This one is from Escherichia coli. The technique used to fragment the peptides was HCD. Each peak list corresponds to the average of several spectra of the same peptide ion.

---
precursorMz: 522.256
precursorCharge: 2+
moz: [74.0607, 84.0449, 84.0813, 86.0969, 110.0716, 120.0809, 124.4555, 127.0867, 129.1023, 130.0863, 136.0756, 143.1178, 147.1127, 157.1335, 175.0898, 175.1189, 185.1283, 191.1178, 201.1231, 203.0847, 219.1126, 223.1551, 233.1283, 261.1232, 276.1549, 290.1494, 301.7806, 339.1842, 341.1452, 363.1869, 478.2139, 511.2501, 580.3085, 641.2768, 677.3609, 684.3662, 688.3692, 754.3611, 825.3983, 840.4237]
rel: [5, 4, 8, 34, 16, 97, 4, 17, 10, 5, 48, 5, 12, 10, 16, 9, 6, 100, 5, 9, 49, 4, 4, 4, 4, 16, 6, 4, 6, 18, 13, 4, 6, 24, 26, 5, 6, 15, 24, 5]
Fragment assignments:
immonium E-H2O	84.0449
immonium K-NH3	84.0813
immonium L/I	86.0969
immonium F	120.0809
y1-H2O+	129.1023
y1-NH3+	130.0863
immonium Y	136.0756
y1+	147.1127
int AL-CO	157.1335
int AL	185.1283
a2+	191.1178
b2+	219.1126
y2+	276.1549
b3+	290.1494
y3+	363.1869
y4+	478.2139
y5+	641.2768
y6+	754.3611
y7+	825.3983
Sequence: AFALYDSEK
Probability correct: 99%
Calculated monoisotopic mass: 1042.4971 Da | Backbone bonds with an ion: 7 of 8 | Protein: Asparagine synthetase B [glutamine-hydrolyzing] (asnB, P22106) | Protein positions: 123-131 | Species: Escherichia coli